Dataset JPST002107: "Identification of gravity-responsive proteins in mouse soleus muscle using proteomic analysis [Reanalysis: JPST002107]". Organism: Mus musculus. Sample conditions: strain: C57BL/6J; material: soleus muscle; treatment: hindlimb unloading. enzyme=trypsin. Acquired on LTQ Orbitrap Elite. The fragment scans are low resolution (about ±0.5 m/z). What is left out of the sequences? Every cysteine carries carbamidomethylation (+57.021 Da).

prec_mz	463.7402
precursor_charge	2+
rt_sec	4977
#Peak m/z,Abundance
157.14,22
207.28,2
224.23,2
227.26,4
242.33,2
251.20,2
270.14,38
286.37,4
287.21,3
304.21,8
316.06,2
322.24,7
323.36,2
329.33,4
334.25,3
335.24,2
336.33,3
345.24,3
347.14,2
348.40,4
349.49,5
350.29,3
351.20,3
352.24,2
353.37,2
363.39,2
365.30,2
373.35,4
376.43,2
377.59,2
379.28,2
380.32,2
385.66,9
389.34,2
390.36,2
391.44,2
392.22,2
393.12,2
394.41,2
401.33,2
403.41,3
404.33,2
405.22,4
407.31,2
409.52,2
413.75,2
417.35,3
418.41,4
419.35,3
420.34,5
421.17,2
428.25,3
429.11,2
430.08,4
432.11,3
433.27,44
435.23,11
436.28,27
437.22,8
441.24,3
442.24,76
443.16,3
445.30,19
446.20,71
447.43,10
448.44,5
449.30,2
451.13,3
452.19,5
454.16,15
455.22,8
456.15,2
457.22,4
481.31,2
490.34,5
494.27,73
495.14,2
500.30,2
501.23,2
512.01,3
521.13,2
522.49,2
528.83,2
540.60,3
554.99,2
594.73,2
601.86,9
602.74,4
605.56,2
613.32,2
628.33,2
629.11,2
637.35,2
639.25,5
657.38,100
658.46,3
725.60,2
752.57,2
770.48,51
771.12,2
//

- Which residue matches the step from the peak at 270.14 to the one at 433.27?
  Observed 163.13, residue mass 163.06, matched to tyrosine (Y).

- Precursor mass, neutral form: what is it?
  925.466 Da, the result of (m/z minus 1.00728) times 2.

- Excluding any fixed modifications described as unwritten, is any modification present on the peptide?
  Yes - carbamylation on the N-terminus.

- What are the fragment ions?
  [(322.24, "y_2 +FR"), (437.22, "y_3 +D"), (494.27, "y_4 +G"), (657.38, "y_5 +Y"), (770.48, "y_6 +L"), (385.66, "y_6++"), (157.14, "b_1 +(+43.01)-I"), (270.14, "b_2 +L"), (433.27, "b_3 +Y"), (490.34, "b_4 +G"), (304.21, "y_2-H2O"), (242.33, "a_2"), (495.14, "y_4 M+1"), (658.46, "y_5 M+1")]

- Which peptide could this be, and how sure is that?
  (+43.01)-ILYGDFR
Est. probability: 90%

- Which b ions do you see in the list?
  b1, b2, b3 and b4.

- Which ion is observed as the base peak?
  Peak at m/z 657.38, assigned y_5: the last 5 residues (YGDFR), charge 1+.